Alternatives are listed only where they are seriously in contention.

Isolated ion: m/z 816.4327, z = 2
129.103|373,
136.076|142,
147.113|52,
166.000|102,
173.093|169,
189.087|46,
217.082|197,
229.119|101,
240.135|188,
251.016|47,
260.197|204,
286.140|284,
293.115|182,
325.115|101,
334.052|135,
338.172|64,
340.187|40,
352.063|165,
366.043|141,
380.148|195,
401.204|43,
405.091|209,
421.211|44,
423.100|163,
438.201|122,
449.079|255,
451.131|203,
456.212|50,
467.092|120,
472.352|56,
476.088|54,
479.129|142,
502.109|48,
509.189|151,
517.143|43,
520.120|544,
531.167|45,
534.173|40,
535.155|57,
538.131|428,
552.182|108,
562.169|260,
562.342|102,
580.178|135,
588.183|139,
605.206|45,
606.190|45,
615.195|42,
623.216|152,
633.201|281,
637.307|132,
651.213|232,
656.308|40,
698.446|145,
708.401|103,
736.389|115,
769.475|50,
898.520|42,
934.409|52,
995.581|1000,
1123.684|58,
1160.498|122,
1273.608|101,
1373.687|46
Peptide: SEYEKPEAPELVLK
Posterior probability: 99%
Mods: none | Elemental formula: C74H118N16O25 | Theoretical neutral mass: 1630.8454 Da | Explained intensity: 37% | Protein: Bifunctional 3'-phosphoadenosine 5'-phosphosulfate synthase 1 (PAPSS1, O43252) | Order taken from the database: S1-E2, P9-E10
Fragment assignments:
129.103|373 y1-H2O,
136.076|142 immonium Y,
147.113|52 y1,
166.000|102 unassigned,
173.093|169 unassigned,
189.087|46 a2,
217.082|197 b2,
229.119|101 unassigned,
240.135|188 unassigned,
251.016|47 unassigned,
260.197|204 y2,
286.140|284 unassigned,
293.115|182 unassigned,
325.115|101 unassigned,
334.052|135 unassigned,
338.172|64 unassigned,
340.187|40 int(PEL),
352.063|165 unassigned,
366.043|141 unassigned,
380.148|195 b3,
401.204|43 unassigned,
405.091|209 unassigned,
421.211|44 int(YEK),
423.100|163 unassigned,
438.201|122 unassigned,
449.079|255 unassigned,
451.131|203 unassigned,
456.212|50 unassigned,
467.092|120 unassigned,
472.352|56 y4,
476.088|54 unassigned,
479.129|142 unassigned,
502.109|48 unassigned,
509.189|151 b4,
517.143|43 unassigned,
520.120|544 unassigned,
531.167|45 unassigned,
534.173|40 unassigned,
535.155|57 unassigned,
538.131|428 unassigned,
552.182|108 unassigned,
562.169|260 unassigned,
562.342|102 y10 2+,
580.178|135 unassigned,
588.183|139 unassigned,
605.206|45 unassigned,
606.190|45 unassigned,
615.195|42 unassigned,
623.216|152 unassigned,
633.201|281 unassigned,
637.307|132 b11 2+,
651.213|232 unassigned,
656.308|40 unassigned,
698.446|145 y6,
708.401|103 y12 2+,
736.389|115 unassigned,
769.475|50 y7,
898.520|42 y8,
934.409|52 b8,
995.581|1000 y9,
1123.684|58 y10,
1160.498|122 b10,
1273.608|101 b11,
1373.687|46 unassigned

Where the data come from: Sample species: Homo sapiens. Which fragmentation method? HCD.